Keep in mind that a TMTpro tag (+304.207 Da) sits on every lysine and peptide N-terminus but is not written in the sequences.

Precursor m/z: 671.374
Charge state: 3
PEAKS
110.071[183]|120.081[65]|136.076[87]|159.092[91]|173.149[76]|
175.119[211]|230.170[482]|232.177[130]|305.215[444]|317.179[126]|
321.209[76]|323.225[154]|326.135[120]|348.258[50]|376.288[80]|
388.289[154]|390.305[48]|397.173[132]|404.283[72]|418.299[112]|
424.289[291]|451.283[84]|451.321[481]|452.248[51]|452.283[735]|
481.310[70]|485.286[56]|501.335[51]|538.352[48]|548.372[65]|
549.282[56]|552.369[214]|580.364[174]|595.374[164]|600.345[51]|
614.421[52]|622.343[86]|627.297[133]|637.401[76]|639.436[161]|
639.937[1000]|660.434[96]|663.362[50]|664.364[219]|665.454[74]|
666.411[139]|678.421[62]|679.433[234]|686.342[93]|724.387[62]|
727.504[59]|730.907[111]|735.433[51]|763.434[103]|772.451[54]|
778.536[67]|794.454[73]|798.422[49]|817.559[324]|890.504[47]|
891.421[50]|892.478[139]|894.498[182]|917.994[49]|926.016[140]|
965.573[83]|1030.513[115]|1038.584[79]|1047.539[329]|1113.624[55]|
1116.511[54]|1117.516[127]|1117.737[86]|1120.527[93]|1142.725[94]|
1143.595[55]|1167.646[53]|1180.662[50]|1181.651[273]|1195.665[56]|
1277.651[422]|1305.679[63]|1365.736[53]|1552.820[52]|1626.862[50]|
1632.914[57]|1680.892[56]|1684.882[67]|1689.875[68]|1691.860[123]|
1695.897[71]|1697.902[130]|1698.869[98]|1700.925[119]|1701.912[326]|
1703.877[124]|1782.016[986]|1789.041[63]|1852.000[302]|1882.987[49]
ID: LGGDREDLWAGSK (very likely)
Chemical formula: C76[13C]14H144N20[15N]4O27; Explained intensity: 15%; Bond coverage: 7 of 12; Residues whose order the peaks leave open: G2-D4, R5-D7, L8-W9
Annotation: y1+ = 451.321 | y2+ = 538.352 | y3+ = 595.374 | y4+ = 666.411 | y6+ = 965.573 | y9+ = 1365.736 | b1+ = 418.299 | b7+ = 1047.539 | b7-NH3+ = 1030.513 | b8-NH3+ = 1143.595 | a1+ = 390.305 | imm. W = 159.092 | intact tag = 305.215

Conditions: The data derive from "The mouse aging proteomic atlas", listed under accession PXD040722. Species sampled: Mus musculus. Sample conditions: strain: C57BL/6J; genotype: wild type; mixed in run: ages 6, 15, 24 and 30 months. The protein sample was treated with trypsin for digestion. These spectra were measured on Orbitrap Fusion Lumos.